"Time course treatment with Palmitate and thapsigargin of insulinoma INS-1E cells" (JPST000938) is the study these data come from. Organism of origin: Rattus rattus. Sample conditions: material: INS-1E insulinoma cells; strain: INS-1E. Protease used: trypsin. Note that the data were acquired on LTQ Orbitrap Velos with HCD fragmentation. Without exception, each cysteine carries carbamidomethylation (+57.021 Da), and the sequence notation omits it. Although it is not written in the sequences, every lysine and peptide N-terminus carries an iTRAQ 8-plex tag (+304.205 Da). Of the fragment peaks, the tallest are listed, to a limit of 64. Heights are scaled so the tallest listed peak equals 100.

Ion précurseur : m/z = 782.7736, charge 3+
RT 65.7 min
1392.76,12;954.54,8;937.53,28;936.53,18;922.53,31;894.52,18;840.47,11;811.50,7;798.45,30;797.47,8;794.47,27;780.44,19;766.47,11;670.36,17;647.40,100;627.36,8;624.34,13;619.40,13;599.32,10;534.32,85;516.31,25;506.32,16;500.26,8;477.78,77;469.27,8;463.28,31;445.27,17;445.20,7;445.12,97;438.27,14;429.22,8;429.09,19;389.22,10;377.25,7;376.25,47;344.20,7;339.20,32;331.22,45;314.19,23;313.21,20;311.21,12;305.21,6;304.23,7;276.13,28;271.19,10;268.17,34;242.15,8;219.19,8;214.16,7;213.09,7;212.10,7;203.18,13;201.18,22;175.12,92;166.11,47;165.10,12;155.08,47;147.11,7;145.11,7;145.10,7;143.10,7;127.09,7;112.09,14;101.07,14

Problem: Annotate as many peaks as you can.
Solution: y1 +R (175.12); y2 +R (331.22); y2++ (166.11); y6++ (344.20); y9 +PGL (954.54); y9++ (477.78); b1 +A (376.25); b2 +S (463.28); b3 +A (534.32); b4 +L (647.40); b5 +F (794.47); b6 +Q (922.53); b10 (1392.76); y2-H2O (313.21); y2-NH3 (314.19); y3-NH3 (429.22); y4-NH3 (500.26); y5-NH3 (599.32); y6-NH3 (670.36); y8-NH3 (840.47); y9-H2O (936.53); y9-NH3 (937.53); y9-NH3++ (469.27); b2-H2O (445.27); b3-H2O (516.31); a3 (506.32); a4 (619.40); a5 (766.47); a6 (894.52); internal PG-CO (127.09); internal PG (155.08); internal DP (213.09); internal QL-CO (214.16); internal QL (242.15); internal PGL (268.17); internal FQ (276.13); internal PGLA (339.20); internal LFQ (389.22); internal PGLAV (438.27); imm. Q (101.07); imm. R-NH3 (112.09); whole tag (305.21); b1 iso1 (377.25)

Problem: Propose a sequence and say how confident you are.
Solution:
  ASALFQLLEDPGLAVADRR (0.99)

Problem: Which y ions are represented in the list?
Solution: y1, y2, y6 and y9.